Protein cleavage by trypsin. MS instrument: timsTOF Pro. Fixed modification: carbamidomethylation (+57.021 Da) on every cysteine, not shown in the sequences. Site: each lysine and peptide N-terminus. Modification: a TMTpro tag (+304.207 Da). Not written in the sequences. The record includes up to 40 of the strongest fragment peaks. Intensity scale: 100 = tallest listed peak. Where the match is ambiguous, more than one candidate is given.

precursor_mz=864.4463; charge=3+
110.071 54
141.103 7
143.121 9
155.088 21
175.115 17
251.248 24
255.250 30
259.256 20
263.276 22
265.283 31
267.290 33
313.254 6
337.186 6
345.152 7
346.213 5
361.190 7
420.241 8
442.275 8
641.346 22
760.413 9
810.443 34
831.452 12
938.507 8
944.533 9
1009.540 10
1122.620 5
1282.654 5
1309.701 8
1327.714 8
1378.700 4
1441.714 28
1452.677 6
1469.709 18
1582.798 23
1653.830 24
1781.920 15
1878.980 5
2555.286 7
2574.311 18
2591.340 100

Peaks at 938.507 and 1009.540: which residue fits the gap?
That is a gap of 71.033, so it matches alanine (A) (residue mass 71.037).

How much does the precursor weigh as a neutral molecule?
The neutral mass is 2590.317 Da, from (m/z − 1.00728) × 3.

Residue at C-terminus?
R = arginine.

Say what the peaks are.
{"y4": 442.275, "y8": 810.443, "y9": 938.507, "y10": 1009.540, "y11": 1122.620, "y12": 1282.654, "b1": 420.241, "b5": 760.413, "b6": 831.452, "b7": 944.533, "b12": 1469.709, "b13": 1582.798, "b14": 1653.830, "b12-NH3": 1452.677, "a12": 1441.714, "p": 2591.340, "immonium H": 110.071}

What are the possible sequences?
1. DPTAAALNGGHCLAQPAAEPGLR | 99%

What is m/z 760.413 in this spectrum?
mz=760.413; ion=b5; description=the first 5 residues (DPTAA), charge 1+

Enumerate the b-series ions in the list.
b1, b5, b6, b7, b12, b13 and b14.

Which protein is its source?
Zinc transporter ZIP13 (Slc39a13, A0A8C2LED6), residues 185 to 207; it is shared, with other genes numbering 1.